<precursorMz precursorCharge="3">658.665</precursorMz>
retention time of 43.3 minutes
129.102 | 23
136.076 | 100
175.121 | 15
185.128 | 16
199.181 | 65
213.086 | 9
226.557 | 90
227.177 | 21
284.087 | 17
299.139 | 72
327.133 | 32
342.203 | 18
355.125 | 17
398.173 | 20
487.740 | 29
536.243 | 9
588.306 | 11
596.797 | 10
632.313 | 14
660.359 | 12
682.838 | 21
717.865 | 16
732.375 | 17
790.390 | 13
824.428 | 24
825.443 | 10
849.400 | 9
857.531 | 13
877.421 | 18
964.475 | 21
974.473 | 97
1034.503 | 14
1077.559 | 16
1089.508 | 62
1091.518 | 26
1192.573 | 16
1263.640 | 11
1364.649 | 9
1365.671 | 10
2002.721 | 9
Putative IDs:
* YYAIVTATGGKSEEELSR (firm)
PTMs: none | Elemental formula: C86H136N22O31 | Calculated mass: 1972.9742 Da | Bond coverage: 10 of 17 | Observed mass: 1972.973 Da | Order taken from the database: G10-K11, S12-S17
Peak labels: 136.076 is imm. Y, 299.139 is a2, 327.133 is b2, 1091.518 is y10, 824.428 is y16++, 682.838 is y13++, 398.173 is b3, 732.375 is y14++, 1192.573 is y11, 175.121 is y1, 632.313 is y12++, 1034.503 is y9, 1263.640 is y12, 596.797 is y11++, 849.400 is y7, 1364.649 is y13
Further peaks fit a co-eluting peptide: IIDPSMAQGVER, 2+, precursor 658.34. Ions: 227.177 is b2, 342.203 is b3, 790.390 is y7, 877.421 is y8, 974.473 is y9, 1089.508 is y10

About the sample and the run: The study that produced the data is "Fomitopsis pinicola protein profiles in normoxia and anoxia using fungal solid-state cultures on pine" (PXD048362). This sample is of Fomitopsis pinicola origin. The peptides come from proteins digested with trypsin. Instrument = Orbitrap Exploris 480.